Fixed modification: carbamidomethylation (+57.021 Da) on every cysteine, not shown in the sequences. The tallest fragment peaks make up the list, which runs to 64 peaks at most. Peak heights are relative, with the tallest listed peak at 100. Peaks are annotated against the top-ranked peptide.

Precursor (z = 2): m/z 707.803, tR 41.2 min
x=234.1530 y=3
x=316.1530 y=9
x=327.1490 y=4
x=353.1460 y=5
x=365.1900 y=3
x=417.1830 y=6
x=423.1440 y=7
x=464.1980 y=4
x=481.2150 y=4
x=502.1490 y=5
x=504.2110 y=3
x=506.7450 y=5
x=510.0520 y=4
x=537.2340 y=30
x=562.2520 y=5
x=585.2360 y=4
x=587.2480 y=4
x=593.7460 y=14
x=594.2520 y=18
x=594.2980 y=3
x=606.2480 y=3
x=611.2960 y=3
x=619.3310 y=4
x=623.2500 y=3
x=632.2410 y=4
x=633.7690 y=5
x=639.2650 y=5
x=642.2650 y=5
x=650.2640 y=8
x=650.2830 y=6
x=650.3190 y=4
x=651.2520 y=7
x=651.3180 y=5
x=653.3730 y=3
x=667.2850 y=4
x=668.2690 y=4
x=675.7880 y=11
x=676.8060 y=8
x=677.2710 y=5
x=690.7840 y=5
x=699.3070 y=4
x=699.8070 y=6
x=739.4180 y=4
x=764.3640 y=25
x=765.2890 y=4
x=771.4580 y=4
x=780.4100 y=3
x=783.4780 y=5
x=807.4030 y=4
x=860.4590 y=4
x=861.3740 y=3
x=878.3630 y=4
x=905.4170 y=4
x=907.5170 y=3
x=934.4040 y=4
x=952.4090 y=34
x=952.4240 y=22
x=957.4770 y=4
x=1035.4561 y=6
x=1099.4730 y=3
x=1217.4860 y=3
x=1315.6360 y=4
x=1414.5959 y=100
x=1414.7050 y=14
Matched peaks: {"316.15": "b3", "365.19": "y3", "417.18": "internal LGN[Deamidated]M", "537.23": "y5", "585.24": "y11-NH3(2+)", "587.25": "b6-CH4SO", "593.75": "y11(2+)", "594.25": "y11(2+) isotope", "623.25": "a6", "650.28": "y12(2+)", "650.32": "y6", "651.25": "b6", "764.36": "y7", "765.29": "b7", "878.36": "b8", "934.40": "y9-H2O", "952.42": "y9", "1035.46": "y10-CH4SO", "1099.47": "y10", "1414.60": "p"}
Match: N[Deamidated]LSM[Oxidation]GMNLGN[Deamidated]MSK
Confidence: 98%
Modifications: deamidation on N1, oxidation on M4 and deamidation on N10
Formula: C55H95N15O22S3
Monoisotopic mass: 1413.5938 Da
Explained intensity: 54%
Precursor neutral mass: 1413.591 Da
Order not shown by the fragments: G5-M6, G9-N10, M11-K13

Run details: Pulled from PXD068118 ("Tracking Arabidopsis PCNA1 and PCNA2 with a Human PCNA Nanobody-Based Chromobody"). Source organism: Arabidopsis thaliana. Experimental condition: material: flower buds; genotype: pPCNA1-PCNA1-TagRFP expressing; treatment: pull-down with RFP-Trap; extract: formaldehyde cross-linked RFP-Trap immunoprecipitate. Protein cleavage by trypsin. Measured on timsTOF Pro 2.